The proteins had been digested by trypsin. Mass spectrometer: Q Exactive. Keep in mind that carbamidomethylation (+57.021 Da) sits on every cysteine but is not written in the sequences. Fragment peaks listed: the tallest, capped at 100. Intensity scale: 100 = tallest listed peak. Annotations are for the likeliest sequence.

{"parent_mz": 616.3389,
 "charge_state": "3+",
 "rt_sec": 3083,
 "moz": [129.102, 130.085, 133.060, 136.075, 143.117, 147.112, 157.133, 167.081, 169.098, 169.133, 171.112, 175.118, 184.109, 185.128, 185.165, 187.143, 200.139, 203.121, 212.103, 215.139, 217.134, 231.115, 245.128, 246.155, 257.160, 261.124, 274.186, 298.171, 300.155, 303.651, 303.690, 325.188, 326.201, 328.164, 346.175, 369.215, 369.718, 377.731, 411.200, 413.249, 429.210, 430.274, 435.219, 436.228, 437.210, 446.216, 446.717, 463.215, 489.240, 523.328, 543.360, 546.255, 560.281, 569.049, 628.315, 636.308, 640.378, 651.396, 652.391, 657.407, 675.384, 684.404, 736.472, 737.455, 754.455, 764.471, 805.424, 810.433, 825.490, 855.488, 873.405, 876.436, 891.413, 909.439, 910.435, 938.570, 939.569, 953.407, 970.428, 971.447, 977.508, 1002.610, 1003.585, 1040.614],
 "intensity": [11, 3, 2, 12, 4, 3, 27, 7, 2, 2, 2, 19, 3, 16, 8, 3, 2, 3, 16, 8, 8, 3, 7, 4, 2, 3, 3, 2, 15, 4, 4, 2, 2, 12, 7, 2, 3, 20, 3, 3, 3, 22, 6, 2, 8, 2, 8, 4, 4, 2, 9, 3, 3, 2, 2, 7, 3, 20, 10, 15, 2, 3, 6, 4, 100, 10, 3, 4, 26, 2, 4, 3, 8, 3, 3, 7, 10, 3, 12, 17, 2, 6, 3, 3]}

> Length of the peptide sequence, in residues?
17 amino acid residues.

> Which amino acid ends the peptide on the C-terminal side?
Arginine (R)

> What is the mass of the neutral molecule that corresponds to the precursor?
Evaluating 3 × (m/z − 1.00728) gives 1845.995 Da.

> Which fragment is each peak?
175.12	y1 +R
274.19	y2 +V
430.27	y4 +GV
543.36	y5 +L
657.41	y6 +N
754.46	y7 +P
377.73	y7^2
825.49	y8 +A
413.25	y8^2
938.57	y9 +L
185.13	b2 +IA
300.16	b3 +D
463.22	b4 +Y
909.44	b8
257.16	y2-17
640.38	y6-17
369.22	y7-17^2
891.41	b8-18
157.13	a2
435.22	a4
143.12	internal LG-28
169.10	internal AP
171.11	internal LG
184.11	internal PN-28
187.14	internal TL-28
212.10	internal PN
215.14	internal TL
217.13	internal PF-28
245.13	internal PF
261.12	internal YP
325.19	internal PNL
328.16	internal PFT-18
346.18	internal PFT
136.08	Y immonium
910.44	b8 M+1

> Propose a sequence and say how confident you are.
IADYPFTTLAPNLGVVR (high)
Apparently also in the isolation window: RPVGLQIIGNYFNEAR/3 at m/z 616.34, with y2 246.16, y4 489.24, y5 636.31, b6 651.40, b7 764.47, y8 970.43